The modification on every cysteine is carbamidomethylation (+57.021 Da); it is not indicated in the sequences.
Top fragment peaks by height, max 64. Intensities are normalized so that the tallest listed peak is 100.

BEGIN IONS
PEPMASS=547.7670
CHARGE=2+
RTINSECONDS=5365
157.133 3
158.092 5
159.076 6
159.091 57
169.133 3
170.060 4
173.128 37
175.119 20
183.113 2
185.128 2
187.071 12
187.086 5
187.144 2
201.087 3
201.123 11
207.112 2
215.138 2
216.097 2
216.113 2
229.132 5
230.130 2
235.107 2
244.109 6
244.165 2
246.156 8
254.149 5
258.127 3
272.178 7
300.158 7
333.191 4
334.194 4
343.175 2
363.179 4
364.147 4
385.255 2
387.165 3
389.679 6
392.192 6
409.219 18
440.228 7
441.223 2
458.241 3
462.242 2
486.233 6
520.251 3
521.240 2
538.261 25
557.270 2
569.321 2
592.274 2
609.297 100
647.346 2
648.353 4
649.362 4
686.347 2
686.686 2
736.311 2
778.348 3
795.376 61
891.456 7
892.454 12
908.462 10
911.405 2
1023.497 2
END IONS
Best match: ADLWAEYAR, probability 0.99
PTMs: none
Chemical formula: C50H71N13O15
Calculated monoisotopic mass: 1093.5193 Da
Mass error: +0.2 ppm
Explained intensity: 70%
Observed mass: 1093.519 Da
Order not shown by the fragments: A1-D2
Annotation: 175.12 -> y1, 246.16 -> y2, 409.22 -> y3, 538.26 -> y4, 609.30 -> y5, 795.38 -> y6, 908.46 -> y7, 187.07 -> b2, 300.16 -> b3, 486.23 -> b4, 557.27 -> b5, 158.09 -> y1-NH3, 229.13 -> y2-NH3, 392.19 -> y3-NH3, 520.25 -> y4-H2O, 592.27 -> y5-NH3, 778.35 -> y6-NH3, 389.68 -> y6-NH3 2+, 159.08 -> a2, 458.24 -> a4, 201.09 -> AE internal, 207.11 -> YA-CO internal, 235.11 -> YA internal, 364.15 -> AEY internal, 387.17 -> WAE internal, 159.09 -> Imm-W

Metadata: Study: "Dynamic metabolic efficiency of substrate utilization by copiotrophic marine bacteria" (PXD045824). The study's record names Alteromonas macleodii and Ruegeria pomeroyi DSS-3. Conditions of this sample: strain: DSS-3; material: cells; medium: acetate. Digestion was done with trypsin. Recorded on Orbitrap Fusion.